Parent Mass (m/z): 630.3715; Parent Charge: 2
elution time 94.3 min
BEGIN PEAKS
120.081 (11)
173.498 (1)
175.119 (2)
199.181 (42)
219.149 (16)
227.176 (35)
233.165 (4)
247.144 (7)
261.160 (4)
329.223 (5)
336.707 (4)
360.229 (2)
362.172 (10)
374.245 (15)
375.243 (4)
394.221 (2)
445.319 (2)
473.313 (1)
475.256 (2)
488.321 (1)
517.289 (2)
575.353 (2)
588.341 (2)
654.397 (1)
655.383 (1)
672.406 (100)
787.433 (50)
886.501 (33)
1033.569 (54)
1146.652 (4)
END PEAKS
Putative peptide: ILFVDPSLTVR
Match confidence: 0.99
Molecular formula: C59H98N14O16 | Theoretical neutral mass: 1258.7285 Da | Share of listed intensity explained: 98% | Bonds covered: 8 of 10 | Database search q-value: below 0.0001 | Observed mass: 1258.728 Da | Stretches of unproven order: L8-V10
Annotated peaks: y1 175.119; y4 488.321; y5 575.353; y6 672.406; y6++ 336.707; y7 787.433; y7++ 394.221; y8 886.501; y9 1033.569; y9++ 517.289; y10 1146.652; b2 227.176; b3 374.245; b4 473.313; b5 588.341; y6-H2O 654.397; y6-NH3 655.383; a2 199.181; a4 445.319; FV-CO internal 219.149; LF-CO internal 233.165; FV internal 247.144; LF internal 261.160; LFV internal 360.229; FVD internal 362.172; LFVD internal 475.256; immonium F 120.081

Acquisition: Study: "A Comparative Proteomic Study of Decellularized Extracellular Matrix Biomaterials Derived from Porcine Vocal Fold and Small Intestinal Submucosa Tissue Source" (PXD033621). Sample from Sus scrofa. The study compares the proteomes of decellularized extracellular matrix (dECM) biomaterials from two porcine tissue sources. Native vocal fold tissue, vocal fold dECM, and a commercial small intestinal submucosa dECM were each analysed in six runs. Experimental condition: material: vocal fold; treatment: decellularized. Enzyme: trypsin. The peptides were measured on Orbitrap Fusion.